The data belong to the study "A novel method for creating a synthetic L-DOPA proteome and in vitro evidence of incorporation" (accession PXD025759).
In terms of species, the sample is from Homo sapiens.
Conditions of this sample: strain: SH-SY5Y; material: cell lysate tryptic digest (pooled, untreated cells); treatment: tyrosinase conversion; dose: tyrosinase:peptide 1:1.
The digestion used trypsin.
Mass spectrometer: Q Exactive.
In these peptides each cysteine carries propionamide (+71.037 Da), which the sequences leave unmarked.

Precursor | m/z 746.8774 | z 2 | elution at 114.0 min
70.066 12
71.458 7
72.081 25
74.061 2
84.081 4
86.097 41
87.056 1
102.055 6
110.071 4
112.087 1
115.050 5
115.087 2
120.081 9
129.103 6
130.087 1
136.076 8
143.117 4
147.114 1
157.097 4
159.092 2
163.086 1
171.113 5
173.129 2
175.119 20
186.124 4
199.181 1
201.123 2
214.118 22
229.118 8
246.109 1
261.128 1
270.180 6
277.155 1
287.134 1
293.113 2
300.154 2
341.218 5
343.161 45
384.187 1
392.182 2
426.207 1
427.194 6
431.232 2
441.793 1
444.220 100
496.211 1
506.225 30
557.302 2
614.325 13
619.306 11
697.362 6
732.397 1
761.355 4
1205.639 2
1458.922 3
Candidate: (carb)-AVEYLLM(ox)GIPGDR (90%)
Modifications: carbamylation on the N-terminus and oxidation on M7
Share of listed intensity explained: 85%
Bond coverage: 10 of 12
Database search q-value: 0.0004
Protein match: UV excision repair protein RAD23 homolog B (RAD23B, P54727)
Residues: 221-233
Measured neutral mass: 1491.740 Da
What each peak is: 70.066: immonium P, 72.081: immonium V, 86.097: immonium L/I, 87.056: a1, 102.055: immonium E, 112.087: immonium R-NH3, 115.050: b1, 136.076: immonium Y, 143.117: int. GI-CO, 171.113: int. GI, 175.119: y1, 186.124: a2, 201.123: int. VE-CO, 214.118: b2, 229.118: int. VE, 261.128: int. LM(ox), 277.155: int. YL, 293.113: int. EY, 343.161: b3, 392.182: int. VEY, 426.207: y4-H2O, 427.194: y4-NH3, 431.232: int. LLM(ox)G, 444.220: y4, 506.225: b4, 557.302: y5, 614.325: y6, 619.306: b5, 697.362: y7-CH4SO, 732.397: b6, 761.355: y7